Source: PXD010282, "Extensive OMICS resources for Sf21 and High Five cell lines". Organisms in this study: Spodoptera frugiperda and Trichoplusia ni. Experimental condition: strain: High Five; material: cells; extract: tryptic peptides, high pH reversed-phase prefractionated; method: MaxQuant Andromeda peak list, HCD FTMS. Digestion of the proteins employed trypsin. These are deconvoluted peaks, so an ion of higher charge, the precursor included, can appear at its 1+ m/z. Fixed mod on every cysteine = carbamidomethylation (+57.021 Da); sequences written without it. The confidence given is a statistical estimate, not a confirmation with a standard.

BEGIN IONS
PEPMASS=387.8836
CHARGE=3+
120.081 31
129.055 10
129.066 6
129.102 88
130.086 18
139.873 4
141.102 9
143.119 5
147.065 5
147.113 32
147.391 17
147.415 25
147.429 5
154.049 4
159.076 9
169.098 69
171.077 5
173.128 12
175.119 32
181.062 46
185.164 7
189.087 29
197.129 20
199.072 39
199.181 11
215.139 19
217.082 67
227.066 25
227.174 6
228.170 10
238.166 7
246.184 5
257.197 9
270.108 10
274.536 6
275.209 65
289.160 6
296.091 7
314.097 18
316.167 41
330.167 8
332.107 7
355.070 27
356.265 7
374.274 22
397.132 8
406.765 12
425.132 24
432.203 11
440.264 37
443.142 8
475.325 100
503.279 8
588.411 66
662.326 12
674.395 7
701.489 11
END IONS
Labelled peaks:
mz,ion
147.113,y1
275.209,y2
374.274,y3
475.325,y4
238.166,y4^2
588.411,y5
701.489,y6
332.107,b3
129.102,y1-H2O
130.086,y1-NH3
257.197,y2-H2O
356.265,y3-H2O
406.765,y7-H2O^2
227.066,b2-H2O
314.097,b3-H2O
443.142,b4-H2O
217.082,a2
330.167,SEI internal
Potential peptides:
1. EDSEIITVKK - 0.99
Modified residues: none | Calculated monoisotopic mass: 1160.6289 Da | Bond coverage: 7 of 9 | Residues whose order the peaks leave open: E1-S3